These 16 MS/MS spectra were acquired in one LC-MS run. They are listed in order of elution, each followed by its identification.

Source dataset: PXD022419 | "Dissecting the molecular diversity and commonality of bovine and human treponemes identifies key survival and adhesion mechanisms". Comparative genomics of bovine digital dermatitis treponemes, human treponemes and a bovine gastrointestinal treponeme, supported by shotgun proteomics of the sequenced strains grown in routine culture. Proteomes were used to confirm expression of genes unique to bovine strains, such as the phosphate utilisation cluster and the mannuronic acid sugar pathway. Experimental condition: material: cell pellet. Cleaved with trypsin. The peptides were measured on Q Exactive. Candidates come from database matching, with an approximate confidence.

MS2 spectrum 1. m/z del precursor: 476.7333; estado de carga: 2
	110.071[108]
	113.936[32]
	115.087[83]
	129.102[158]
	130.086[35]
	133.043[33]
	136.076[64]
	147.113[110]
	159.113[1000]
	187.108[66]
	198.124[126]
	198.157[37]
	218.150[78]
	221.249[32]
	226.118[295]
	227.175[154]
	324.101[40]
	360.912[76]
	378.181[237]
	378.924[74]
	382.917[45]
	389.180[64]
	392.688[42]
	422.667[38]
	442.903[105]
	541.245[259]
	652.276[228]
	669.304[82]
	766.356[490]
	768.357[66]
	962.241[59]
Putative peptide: SVPQYC[Carbamidomethyl]AK - 0.99
Precursor error: +3.8 ppm; Matched intensity: 78%; Bond coverage: 6 of 7; Protein match: Glutaconyl-CoA decarboxylase subunit alpha (HMPREF9195_01433, A0AA87TER5)
Fragment matches:
	110.071[108] (none)
	113.936[32] (none)
	115.087[83] (none)
	129.102[158] (y1-18)
	130.086[35] (y1-17)
	133.043[33] (Imm-C(cam))
	136.076[64] (Imm-Y)
	147.113[110] (y1)
	159.113[1000] (a2)
	187.108[66] (b2)
	198.124[126] (int PQ-28)
	198.157[37] (none)
	218.150[78] (y2)
	221.249[32] (none)
	226.118[295] (int PQ)
	227.175[154] (none)
	324.101[40] (int YC[Carbamidomethyl])
	360.912[76] (none)
	378.181[237] (y3)
	378.924[74] (none)
	382.917[45] (none)
	389.180[64] (int PQY)
	392.688[42] (none)
	422.667[38] (none)
	442.903[105] (none)
	541.245[259] (y4)
	652.276[228] (y5-17)
	669.304[82] (y5)
	766.356[490] (y6)
	768.357[66] (none)
	962.241[59] (none)

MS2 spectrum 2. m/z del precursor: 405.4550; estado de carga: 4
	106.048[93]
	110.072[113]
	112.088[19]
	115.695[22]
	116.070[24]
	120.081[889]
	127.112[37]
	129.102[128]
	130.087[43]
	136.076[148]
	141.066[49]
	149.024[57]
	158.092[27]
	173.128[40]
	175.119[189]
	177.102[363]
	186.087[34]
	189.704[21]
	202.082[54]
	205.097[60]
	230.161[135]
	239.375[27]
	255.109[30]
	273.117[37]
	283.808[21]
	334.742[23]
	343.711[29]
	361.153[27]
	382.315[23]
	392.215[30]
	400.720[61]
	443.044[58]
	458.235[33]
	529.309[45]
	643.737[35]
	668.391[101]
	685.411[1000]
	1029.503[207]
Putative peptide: GFANSLNDDPEKRR - 0.99
Precursor error: +3.1 ppm; Matched intensity: 72%; Bond coverage: 7 of 13; Protein match: Uncharacterized protein (HMPREF9195_01549, A0AA87NLC4)
Fragment matches:
	106.048[93] (none)
	110.072[113] (none)
	112.088[19] (Imm-R-17)
	115.695[22] (none)
	116.070[24] (none)
	120.081[889] (Imm-F)
	127.112[37] (none)
	129.102[128] (none)
	130.087[43] (none)
	136.076[148] (none)
	141.066[49] (none)
	149.024[57] (none)
	158.092[27] (y1-17)
	173.128[40] (none)
	175.119[189] (y1)
	177.102[363] (a2)
	186.087[34] (int AN)
	189.704[21] (none)
	202.082[54] (int NS)
	205.097[60] (b2)
	230.161[135] (y3^2)
	239.375[27] (none)
	255.109[30] (int ANS-18)
	273.117[37] (int ANS)
	283.808[21] (none)
	334.742[23] (none)
	343.711[29] (none)
	361.153[27] (none)
	382.315[23] (none)
	392.215[30] (none)
	400.720[61] (y6^2)
	443.044[58] (none)
	458.235[33] (y7^2)
	529.309[45] (none)
	643.737[35] (none)
	668.391[101] (none)
	685.411[1000] (y5)
	1029.503[207] (y8)

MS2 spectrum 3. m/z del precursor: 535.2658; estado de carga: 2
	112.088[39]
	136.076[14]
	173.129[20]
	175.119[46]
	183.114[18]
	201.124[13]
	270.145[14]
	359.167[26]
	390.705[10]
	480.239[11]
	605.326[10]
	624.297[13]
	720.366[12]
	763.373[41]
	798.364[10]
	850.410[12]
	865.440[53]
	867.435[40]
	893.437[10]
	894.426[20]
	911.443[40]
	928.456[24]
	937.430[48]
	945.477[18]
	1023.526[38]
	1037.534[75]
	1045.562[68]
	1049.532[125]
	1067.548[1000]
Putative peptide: [Acetyl]-VKGHC[Carbamidomethyl]PSSR - 0.90
Precursor error: +3.3 ppm; Matched intensity: 6%; Bond coverage: 3 of 8; Protein match: AmmeMemoRadiSam system protein B (TPHV1_20009, A0A0B7GV81)
Fragment matches:
	112.088[39] (Imm-R-17)
	136.076[14] (none)
	173.129[20] (none)
	175.119[46] (y1)
	183.114[18] (none)
	201.124[13] (none)
	270.145[14] (none)
	359.167[26] (none)
	390.705[10] (none)
	480.239[11] (none)
	605.326[10] (none)
	624.297[13] (b5)
	720.366[12] (none)
	763.373[41] (none)
	798.364[10] (none)
	850.410[12] (none)
	865.440[53] (none)
	867.435[40] (none)
	893.437[10] (none)
	894.426[20] (none)
	911.443[40] (none)
	928.456[24] (y8)
	937.430[48] (none)
	945.477[18] (none)
	1023.526[38] (none)
	1037.534[75] (none)
	1045.562[68] (none)
	1049.532[125] (none)
	1067.548[1000] (none)

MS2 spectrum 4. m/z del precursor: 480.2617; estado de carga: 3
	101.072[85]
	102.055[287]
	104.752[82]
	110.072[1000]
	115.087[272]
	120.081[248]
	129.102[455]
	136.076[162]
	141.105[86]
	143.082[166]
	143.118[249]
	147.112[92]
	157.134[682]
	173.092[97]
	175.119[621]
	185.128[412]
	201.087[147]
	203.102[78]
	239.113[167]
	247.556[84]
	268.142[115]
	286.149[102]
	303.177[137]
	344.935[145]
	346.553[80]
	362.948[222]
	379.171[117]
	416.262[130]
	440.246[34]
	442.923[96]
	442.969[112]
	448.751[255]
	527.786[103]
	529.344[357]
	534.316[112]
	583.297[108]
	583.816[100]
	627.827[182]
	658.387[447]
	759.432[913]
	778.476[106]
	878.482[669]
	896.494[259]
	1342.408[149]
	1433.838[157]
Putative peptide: IAAEGTHTELLQR - 0.99
Precursor error: +3.9 ppm; Matched intensity: 71%; Bond coverage: 9 of 12; Protein match: ABC transporter ATP-binding protein (HMPREF9195_02167, A0AA87NNT2)
Fragment matches:
	101.072[85] (Imm-Q)
	102.055[287] (Imm-E)
	104.752[82] (none)
	110.072[1000] (Imm-H)
	115.087[272] (int AA-28)
	120.081[248] (none)
	129.102[455] (none)
	136.076[162] (none)
	141.105[86] (none)
	143.082[166] (int AA)
	143.118[249] (none)
	147.112[92] (none)
	157.134[682] (a2)
	173.092[97] (int AE-28)
	175.119[621] (y1)
	185.128[412] (b2)
	201.087[147] (int AE)
	203.102[78] (none)
	239.113[167] (int TH)
	247.556[84] (none)
	268.142[115] (none)
	286.149[102] (y2-17)
	303.177[137] (y2)
	344.935[145] (none)
	346.553[80] (none)
	362.948[222] (none)
	379.171[117] (none)
	416.262[130] (y3)
	440.246[34] (none)
	442.923[96] (none)
	442.969[112] (none)
	448.751[255] (y7^2)
	527.786[103] (y9^2)
	529.344[357] (y4)
	534.316[112] (none)
	583.297[108] (y10-18^2)
	583.816[100] (none)
	627.827[182] (y11^2)
	658.387[447] (y5)
	759.432[913] (y6)
	778.476[106] (none)
	878.482[669] (y7-18)
	896.494[259] (y7)
	1342.408[149] (none)
	1433.838[157] (none)

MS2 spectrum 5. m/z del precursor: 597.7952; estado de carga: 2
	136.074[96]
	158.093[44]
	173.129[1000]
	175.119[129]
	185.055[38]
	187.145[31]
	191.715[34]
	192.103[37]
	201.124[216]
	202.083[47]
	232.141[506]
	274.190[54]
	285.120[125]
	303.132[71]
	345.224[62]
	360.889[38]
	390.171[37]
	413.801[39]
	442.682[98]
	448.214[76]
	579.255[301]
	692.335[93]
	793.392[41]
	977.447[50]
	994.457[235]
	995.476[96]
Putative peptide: SLSNTIMTDGR - 0.99
Precursor error: +4.0 ppm; Matched intensity: 82%; Bond coverage: 7 of 10; Protein match: PQQ-binding-like beta-propeller repeat protein (HMPREF9195_00316, A0AA87NU98)
Fragment matches:
	136.074[96] (none)
	158.093[44] (y1-17)
	173.129[1000] (a2)
	175.119[129] (y1)
	185.055[38] (none)
	187.145[31] (none)
	191.715[34] (none)
	192.103[37] (none)
	201.124[216] (b2)
	202.083[47] (int SN)
	232.141[506] (y2)
	274.190[54] (none)
	285.120[125] (int SNT-18)
	303.132[71] (int SNT)
	345.224[62] (none)
	360.889[38] (none)
	390.171[37] (none)
	413.801[39] (none)
	442.682[98] (none)
	448.214[76] (y4)
	579.255[301] (y5)
	692.335[93] (y6)
	793.392[41] (y7)
	977.447[50] (y9-17)
	994.457[235] (y9)
	995.476[96] (none)

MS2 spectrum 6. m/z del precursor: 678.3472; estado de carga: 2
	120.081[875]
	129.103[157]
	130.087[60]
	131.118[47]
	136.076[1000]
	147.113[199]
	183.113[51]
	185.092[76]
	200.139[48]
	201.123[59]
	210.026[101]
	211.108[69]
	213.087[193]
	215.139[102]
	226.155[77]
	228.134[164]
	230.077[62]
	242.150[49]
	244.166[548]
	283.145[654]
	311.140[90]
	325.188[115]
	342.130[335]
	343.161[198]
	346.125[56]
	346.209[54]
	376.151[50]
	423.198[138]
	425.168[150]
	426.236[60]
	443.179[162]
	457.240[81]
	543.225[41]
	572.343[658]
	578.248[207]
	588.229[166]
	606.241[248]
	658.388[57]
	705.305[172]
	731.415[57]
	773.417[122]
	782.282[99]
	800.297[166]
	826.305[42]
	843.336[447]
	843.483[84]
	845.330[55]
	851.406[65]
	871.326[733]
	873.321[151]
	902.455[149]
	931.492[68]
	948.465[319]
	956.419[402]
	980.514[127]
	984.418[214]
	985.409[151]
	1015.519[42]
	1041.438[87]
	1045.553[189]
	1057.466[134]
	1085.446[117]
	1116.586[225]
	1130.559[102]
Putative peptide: FYSDGTLPNLTK - 0.90
Precursor error: +2.2 ppm; Matched intensity: 35%; Bond coverage: 4 of 11; Protein match: Extracellular solute-binding protein (HMPREF9195_01129, A0AA87NQK7)
Fragment matches:
	120.081[875] (Imm-F)
	129.103[157] (y1-18)
	130.087[60] (y1-17)
	131.118[47] (none)
	136.076[1000] (Imm-Y)
	147.113[199] (y1)
	183.113[51] (none)
	185.092[76] (none)
	200.139[48] (none)
	201.123[59] (none)
	210.026[101] (none)
	211.108[69] (none)
	213.087[193] (none)
	215.139[102] (none)
	226.155[77] (none)
	228.134[164] (none)
	230.077[62] (none)
	242.150[49] (none)
	244.166[548] (none)
	283.145[654] (a2)
	311.140[90] (b2)
	325.188[115] (int LPN)
	342.130[335] (none)
	343.161[198] (none)
	346.125[56] (none)
	346.209[54] (none)
	376.151[50] (none)
	423.198[138] (none)
	425.168[150] (none)
	426.236[60] (int TLPN)
	443.179[162] (none)
	457.240[81] (none)
	543.225[41] (none)
	572.343[658] (y5)
	578.248[207] (none)
	588.229[166] (none)
	606.241[248] (none)
	658.388[57] (none)
	705.305[172] (none)
	731.415[57] (none)
	773.417[122] (none)
	782.282[99] (none)
	800.297[166] (none)
	826.305[42] (none)
	843.336[447] (none)
	843.483[84] (y8)
	845.330[55] (none)
	851.406[65] (none)
	871.326[733] (none)
	873.321[151] (none)
	902.455[149] (none)
	931.492[68] (none)
	948.465[319] (none)
	956.419[402] (none)
	980.514[127] (none)
	984.418[214] (none)
	985.409[151] (none)
	1015.519[42] (none)
	1041.438[87] (none)
	1045.553[189] (y10)
	1057.466[134] (none)
	1085.446[117] (none)
	1116.586[225] (none)
	1130.559[102] (none)

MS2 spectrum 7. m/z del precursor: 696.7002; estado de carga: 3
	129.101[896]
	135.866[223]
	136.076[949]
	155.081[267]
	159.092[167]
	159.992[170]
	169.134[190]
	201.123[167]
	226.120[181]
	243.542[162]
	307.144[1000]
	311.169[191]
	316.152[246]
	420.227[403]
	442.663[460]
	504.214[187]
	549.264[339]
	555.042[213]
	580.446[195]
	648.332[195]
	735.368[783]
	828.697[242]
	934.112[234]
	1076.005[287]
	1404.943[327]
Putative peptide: IKQNPVGPGAYDISVELC[Carbamidomethyl]K - 0.90
Precursor error: +3.2 ppm; Matched intensity: 65%; Bond coverage: 5 of 18; Protein match: Ion-translocating oxidoreductase complex subunit C (rnfC, A0AA87NSQ2)
Fragment matches:
	129.101[896] (y1-18)
	135.866[223] (none)
	136.076[949] (Imm-Y)
	155.081[267] (int GP)
	159.092[167] (none)
	159.992[170] (none)
	169.134[190] (none)
	201.123[167] (int IS)
	226.120[181] (int PGA)
	243.542[162] (none)
	307.144[1000] (y2)
	311.169[191] (int NPV)
	316.152[246] (int DIS)
	420.227[403] (y3)
	442.663[460] (none)
	504.214[187] (none)
	549.264[339] (y4)
	555.042[213] (none)
	580.446[195] (none)
	648.332[195] (y5)
	735.368[783] (y6)
	828.697[242] (none)
	934.112[234] (none)
	1076.005[287] (none)
	1404.943[327] (none)

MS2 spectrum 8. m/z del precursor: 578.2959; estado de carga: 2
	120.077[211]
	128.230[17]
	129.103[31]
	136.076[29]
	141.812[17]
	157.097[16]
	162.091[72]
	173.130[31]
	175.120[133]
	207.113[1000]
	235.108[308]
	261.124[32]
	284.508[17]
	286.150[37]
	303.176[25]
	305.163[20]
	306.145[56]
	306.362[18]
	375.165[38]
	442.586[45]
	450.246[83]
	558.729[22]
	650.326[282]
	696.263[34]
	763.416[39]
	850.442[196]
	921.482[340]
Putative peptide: SFASIAEFQR - 0.99
Precursor error: +4.5 ppm; Matched intensity: 81%; Bond coverage: 7 of 9; Protein match: Methyl-accepting chemotaxis protein (HMPREF9195_00082, A0AA87NUZ2)
Fragment matches:
	120.077[211] (none)
	128.230[17] (none)
	129.103[31] (none)
	136.076[29] (none)
	141.812[17] (none)
	157.097[16] (none)
	162.091[72] (none)
	173.130[31] (none)
	175.120[133] (y1)
	207.113[1000] (a2)
	235.108[308] (b2)
	261.124[32] (none)
	284.508[17] (none)
	286.150[37] (y2-17)
	303.176[25] (y2)
	305.163[20] (none)
	306.145[56] (b3)
	306.362[18] (none)
	375.165[38] (b4-18)
	442.586[45] (none)
	450.246[83] (y3)
	558.729[22] (none)
	650.326[282] (y5)
	696.263[34] (none)
	763.416[39] (y6)
	850.442[196] (y7)
	921.482[340] (y8)

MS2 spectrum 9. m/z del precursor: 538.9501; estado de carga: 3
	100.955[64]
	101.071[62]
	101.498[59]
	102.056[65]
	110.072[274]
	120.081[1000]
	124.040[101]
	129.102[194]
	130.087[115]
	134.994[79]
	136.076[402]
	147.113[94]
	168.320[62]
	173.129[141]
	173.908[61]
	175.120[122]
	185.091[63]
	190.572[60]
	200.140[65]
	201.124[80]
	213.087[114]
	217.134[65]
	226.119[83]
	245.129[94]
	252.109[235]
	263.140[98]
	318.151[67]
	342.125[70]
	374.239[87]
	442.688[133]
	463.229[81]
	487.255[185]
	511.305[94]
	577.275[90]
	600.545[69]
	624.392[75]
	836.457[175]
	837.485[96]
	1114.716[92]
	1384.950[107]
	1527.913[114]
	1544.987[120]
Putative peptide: IGM[Oxidation]NSFLPDIHNIK - 0.90
Precursor error: +3.0 ppm; Matched intensity: 43%; Bond coverage: 6 of 13; Protein match: Autotransporter domain-containing protein (HMPREF9195_01204, A0AA87NRW3)
Fragment matches:
	100.955[64] (none)
	101.071[62] (none)
	101.498[59] (none)
	102.056[65] (none)
	110.072[274] (Imm-H)
	120.081[1000] (Imm-F)
	124.040[101] (none)
	129.102[194] (y1-18)
	130.087[115] (y1-17)
	134.994[79] (none)
	136.076[402] (none)
	147.113[94] (y1)
	168.320[62] (none)
	173.129[141] (none)
	173.908[61] (none)
	175.120[122] (none)
	185.091[63] (none)
	190.572[60] (none)
	200.140[65] (none)
	201.124[80] (none)
	213.087[114] (none)
	217.134[65] (none)
	226.119[83] (none)
	245.129[94] (none)
	252.109[235] (none)
	263.140[98] (none)
	318.151[67] (b3)
	342.125[70] (none)
	374.239[87] (y3)
	442.688[133] (none)
	463.229[81] (int PDIH)
	487.255[185] (none)
	511.305[94] (y4)
	577.275[90] (int PDIHN)
	600.545[69] (none)
	624.392[75] (y5)
	836.457[175] (y7)
	837.485[96] (none)
	1114.716[92] (none)
	1384.950[107] (none)
	1527.913[114] (none)
	1544.987[120] (none)

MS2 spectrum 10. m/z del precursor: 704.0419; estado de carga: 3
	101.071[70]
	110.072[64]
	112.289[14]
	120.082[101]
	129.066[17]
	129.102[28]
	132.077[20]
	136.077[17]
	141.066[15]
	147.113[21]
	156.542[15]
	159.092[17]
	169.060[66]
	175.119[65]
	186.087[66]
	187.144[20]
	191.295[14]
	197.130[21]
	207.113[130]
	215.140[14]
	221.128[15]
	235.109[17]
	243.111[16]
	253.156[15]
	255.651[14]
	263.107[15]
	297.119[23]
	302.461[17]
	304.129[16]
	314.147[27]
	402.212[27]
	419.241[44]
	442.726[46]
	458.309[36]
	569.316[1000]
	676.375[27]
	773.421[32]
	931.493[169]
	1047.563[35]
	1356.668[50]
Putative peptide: GQQITIIGHDNSGLSGLPFR - 0.90
Precursor error: +3.4 ppm; Matched intensity: 34%; Bond coverage: 7 of 19; Protein match: Uncharacterized protein (HMPREF9195_00938, A0AA87TF41)
Fragment matches:
	101.071[70] (Imm-Q)
	110.072[64] (Imm-H)
	112.289[14] (none)
	120.082[101] (Imm-F)
	129.066[17] (none)
	129.102[28] (none)
	132.077[20] (none)
	136.077[17] (none)
	141.066[15] (none)
	147.113[21] (none)
	156.542[15] (none)
	159.092[17] (none)
	169.060[66] (b2-17)
	175.119[65] (y1)
	186.087[66] (b2)
	187.144[20] (none)
	191.295[14] (none)
	197.130[21] (none)
	207.113[130] (none)
	215.140[14] (none)
	221.128[15] (none)
	235.109[17] (none)
	243.111[16] (none)
	253.156[15] (none)
	255.651[14] (none)
	263.107[15] (none)
	297.119[23] (b3-17)
	302.461[17] (none)
	304.129[16] (none)
	314.147[27] (b3)
	402.212[27] (y3-17)
	419.241[44] (y3)
	442.726[46] (none)
	458.309[36] (none)
	569.316[1000] (none)
	676.375[27] (y6)
	773.421[32] (none)
	931.493[169] (b9-17)
	1047.563[35] (y10)
	1356.668[50] (y13)

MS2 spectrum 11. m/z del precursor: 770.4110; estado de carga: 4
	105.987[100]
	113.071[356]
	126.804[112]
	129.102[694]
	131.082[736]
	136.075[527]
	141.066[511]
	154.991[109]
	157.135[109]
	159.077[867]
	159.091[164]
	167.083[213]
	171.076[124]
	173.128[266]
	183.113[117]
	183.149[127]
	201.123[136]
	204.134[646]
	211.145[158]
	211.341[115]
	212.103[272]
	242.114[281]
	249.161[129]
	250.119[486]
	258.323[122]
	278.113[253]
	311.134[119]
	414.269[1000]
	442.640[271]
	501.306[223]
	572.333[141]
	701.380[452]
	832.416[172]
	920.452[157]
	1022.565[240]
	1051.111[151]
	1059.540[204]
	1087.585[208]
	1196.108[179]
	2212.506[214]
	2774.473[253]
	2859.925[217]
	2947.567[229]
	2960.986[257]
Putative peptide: ASASTVNYIEVTGLKKEDLGGLMEASPLGK - 0.90
Precursor error: +6.3 ppm; Matched intensity: 64%; Bond coverage: 8 of 29; Protein match: Leucine rich repeat-containing protein (HMPREF9195_00180, A0AA87TG20)
Fragment matches:
	105.987[100] (none)
	113.071[356] (none)
	126.804[112] (none)
	129.102[694] (y1-18)
	131.082[736] (a2)
	136.075[527] (Imm-Y)
	141.066[511] (b2-18)
	154.991[109] (none)
	157.135[109] (none)
	159.077[867] (b2)
	159.091[164] (none)
	167.083[213] (none)
	171.076[124] (none)
	173.128[266] (int TV-28)
	183.113[117] (int TV-18)
	183.149[127] (int PL-28)
	201.123[136] (int TV)
	204.134[646] (y2)
	211.145[158] (int PL)
	211.341[115] (none)
	212.103[272] (b3-18)
	242.114[281] (none)
	249.161[129] (none)
	250.119[486] (int NY-28)
	258.323[122] (none)
	278.113[253] (int NY)
	311.134[119] (none)
	414.269[1000] (y4)
	442.640[271] (none)
	501.306[223] (y5)
	572.333[141] (y6)
	701.380[452] (y7)
	832.416[172] (y8)
	920.452[157] (none)
	1022.565[240] (none)
	1051.111[151] (none)
	1059.540[204] (y11)
	1087.585[208] (none)
	1196.108[179] (none)
	2212.506[214] (none)
	2774.473[253] (none)
	2859.925[217] (none)
	2947.567[229] (none)
	2960.986[257] (none)

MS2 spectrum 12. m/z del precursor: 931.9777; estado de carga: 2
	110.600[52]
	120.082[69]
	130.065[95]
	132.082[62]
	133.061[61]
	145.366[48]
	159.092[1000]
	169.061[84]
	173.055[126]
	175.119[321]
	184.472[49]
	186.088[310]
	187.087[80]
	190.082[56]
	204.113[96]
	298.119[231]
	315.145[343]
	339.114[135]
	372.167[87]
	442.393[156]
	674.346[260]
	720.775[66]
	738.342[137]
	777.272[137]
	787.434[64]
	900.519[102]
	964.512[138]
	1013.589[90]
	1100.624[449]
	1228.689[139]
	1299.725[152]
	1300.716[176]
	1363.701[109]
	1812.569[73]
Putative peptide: GQWQAQSLLLSM[Oxidation]LTDR - 0.90
Precursor error: +2.8 ppm; Matched intensity: 58%; Bond coverage: 5 of 15; Protein match: Multiple sugar transport system substrate-binding protein (HMPREF9195_01391, A0AA87NRL8)
Fragment matches:
	110.600[52] (none)
	120.082[69] (none)
	130.065[95] (none)
	132.082[62] (none)
	133.061[61] (none)
	145.366[48] (none)
	159.092[1000] (Imm-W)
	169.061[84] (b2-17)
	173.055[126] (none)
	175.119[321] (y1)
	184.472[49] (none)
	186.088[310] (b2)
	187.087[80] (none)
	190.082[56] (none)
	204.113[96] (none)
	298.119[231] (none)
	315.145[343] (none)
	339.114[135] (none)
	372.167[87] (b3)
	442.393[156] (none)
	674.346[260] (y6-64)
	720.775[66] (none)
	738.342[137] (y6)
	777.272[137] (none)
	787.434[64] (y7-64)
	900.519[102] (y8-64)
	964.512[138] (y8)
	1013.589[90] (none)
	1100.624[449] (y10-64)
	1228.689[139] (y11-64)
	1299.725[152] (y12-64)
	1300.716[176] (none)
	1363.701[109] (none)
	1812.569[73] (none)

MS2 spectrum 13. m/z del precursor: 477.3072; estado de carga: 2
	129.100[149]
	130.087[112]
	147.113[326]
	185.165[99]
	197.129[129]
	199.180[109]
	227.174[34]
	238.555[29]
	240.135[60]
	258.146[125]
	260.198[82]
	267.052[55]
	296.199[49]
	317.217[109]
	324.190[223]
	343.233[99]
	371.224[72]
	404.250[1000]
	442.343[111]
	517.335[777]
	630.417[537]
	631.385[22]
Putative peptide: [Gln->pyro-Glu]-QLVLISGIK - 0.99
Precursor error: +4.3 ppm; Matched intensity: 85%; Bond coverage: 6 of 8; Protein match: Lipoprotein (HMPREF9195_00934, A0AA87NRF3)
Fragment matches:
	129.100[149] (none)
	130.087[112] (y1-17)
	147.113[326] (y1)
	185.165[99] (none)
	197.129[129] (a2)
	199.180[109] (int LI-28)
	227.174[34] (int LI)
	238.555[29] (none)
	240.135[60] (int ISG-18)
	258.146[125] (int ISG)
	260.198[82] (y2)
	267.052[55] (none)
	296.199[49] (a3)
	317.217[109] (y3)
	324.190[223] (b3)
	343.233[99] (none)
	371.224[72] (none)
	404.250[1000] (y4)
	442.343[111] (none)
	517.335[777] (y5)
	630.417[537] (y6)
	631.385[22] (none)

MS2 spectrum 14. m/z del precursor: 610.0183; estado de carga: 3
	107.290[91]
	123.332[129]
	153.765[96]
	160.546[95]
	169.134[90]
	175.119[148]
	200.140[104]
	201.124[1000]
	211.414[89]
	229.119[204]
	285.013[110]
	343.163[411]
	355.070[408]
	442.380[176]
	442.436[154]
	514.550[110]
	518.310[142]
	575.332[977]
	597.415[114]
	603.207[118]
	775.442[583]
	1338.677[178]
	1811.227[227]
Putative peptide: DINIVNATVISIGPVFR - 0.90
Precursor error: +4.2 ppm; Matched intensity: 60%; Bond coverage: 6 of 16; Protein match: Outer membrane protein beta-barrel domain-containing protein (HMPREF9195_01018, A0AA87TF94)
Fragment matches:
	107.290[91] (none)
	123.332[129] (none)
	153.765[96] (none)
	160.546[95] (none)
	169.134[90] (none)
	175.119[148] (y1)
	200.140[104] (none)
	201.124[1000] (a2)
	211.414[89] (none)
	229.119[204] (b2)
	285.013[110] (none)
	343.163[411] (b3)
	355.070[408] (none)
	442.380[176] (none)
	442.436[154] (none)
	514.550[110] (none)
	518.310[142] (y4)
	575.332[977] (y5)
	597.415[114] (none)
	603.207[118] (none)
	775.442[583] (y7)
	1338.677[178] (none)
	1811.227[227] (none)

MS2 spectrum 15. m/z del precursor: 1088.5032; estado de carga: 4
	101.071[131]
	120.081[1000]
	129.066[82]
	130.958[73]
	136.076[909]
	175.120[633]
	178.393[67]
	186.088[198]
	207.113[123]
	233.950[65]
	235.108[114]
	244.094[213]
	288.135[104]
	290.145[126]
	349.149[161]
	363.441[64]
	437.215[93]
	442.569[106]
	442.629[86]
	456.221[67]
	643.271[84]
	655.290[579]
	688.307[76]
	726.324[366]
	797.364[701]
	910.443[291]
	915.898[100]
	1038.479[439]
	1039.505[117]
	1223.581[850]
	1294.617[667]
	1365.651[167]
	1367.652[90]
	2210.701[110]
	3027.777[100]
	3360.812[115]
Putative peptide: YANENLGTNIEMHPEDFVYQGTFSDIAAGQQIAASMFDR - 0.90
Precursor error: +4.7 ppm; Matched intensity: 80%; Bond coverage: 12 of 38; Protein match: ABC transporter substrate-binding protein PnrA-like domain-containing protein (HMPREF9195_00118, A0AA87THL6)
Fragment matches:
	101.071[131] (Imm-Q)
	120.081[1000] (Imm-F)
	129.066[82] (int AG)
	130.958[73] (none)
	136.076[909] (Imm-Y)
	175.120[633] (y1)
	178.393[67] (none)
	186.088[198] (int AN)
	207.113[123] (a2)
	233.950[65] (none)
	235.108[114] (b2)
	244.094[213] (int NE)
	288.135[104] (none)
	290.145[126] (y2)
	349.149[161] (b3)
	363.441[64] (none)
	437.215[93] (y3)
	442.569[106] (none)
	442.629[86] (none)
	456.221[67] (none)
	643.271[84] (none)
	655.290[579] (y5)
	688.307[76] (none)
	726.324[366] (y6)
	797.364[701] (y7)
	910.443[291] (y8)
	915.898[100] (none)
	1038.479[439] (none)
	1039.505[117] (none)
	1223.581[850] (y11)
	1294.617[667] (y12)
	1365.651[167] (y13)
	1367.652[90] (none)
	2210.701[110] (none)
	3027.777[100] (none)
	3360.812[115] (none)

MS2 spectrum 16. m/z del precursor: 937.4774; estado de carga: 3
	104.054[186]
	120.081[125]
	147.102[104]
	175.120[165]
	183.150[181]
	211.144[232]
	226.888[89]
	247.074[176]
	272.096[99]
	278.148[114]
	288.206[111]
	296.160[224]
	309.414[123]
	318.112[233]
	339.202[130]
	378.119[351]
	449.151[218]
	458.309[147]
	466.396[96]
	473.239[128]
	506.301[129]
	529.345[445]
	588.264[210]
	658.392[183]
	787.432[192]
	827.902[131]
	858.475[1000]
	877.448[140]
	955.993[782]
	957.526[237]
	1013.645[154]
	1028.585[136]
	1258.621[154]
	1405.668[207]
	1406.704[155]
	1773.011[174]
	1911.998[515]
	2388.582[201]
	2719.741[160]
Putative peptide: MDMAIQPIPPTPLFDDAVAEEAGILR - 0.99
Precursor error: +2.6 ppm; Matched intensity: 75%; Bond coverage: 15 of 25; Protein match: Extracellular solute-binding protein (HMPREF9195_01649, A0AA87TEN7)
Fragment matches:
	104.054[186] (Imm-M)
	120.081[125] (Imm-F)
	147.102[104] (none)
	175.120[165] (y1)
	183.150[181] (int PI-28)
	211.144[232] (int PI)
	226.888[89] (none)
	247.074[176] (b2)
	272.096[99] (none)
	278.148[114] (int PPT-18)
	288.206[111] (y2)
	296.160[224] (int PPT)
	309.414[123] (none)
	318.112[233] (int DMA)
	339.202[130] (int IQP)
	378.119[351] (b3)
	449.151[218] (b4)
	458.309[147] (y4)
	466.396[96] (none)
	473.239[128] (int PLFD)
	506.301[129] (int PIPPT)
	529.345[445] (y5)
	588.264[210] (int PLFDD)
	658.392[183] (y6)
	787.432[192] (y7)
	827.902[131] (none)
	858.475[1000] (y8)
	877.448[140] (none)
	955.993[782] (y18^2)
	957.526[237] (y9)
	1013.645[154] (none)
	1028.585[136] (y10)
	1258.621[154] (y12)
	1405.668[207] (y13)
	1406.704[155] (none)
	1773.011[174] (none)
	1911.998[515] (none)
	2388.582[201] (none)
	2719.741[160] (none)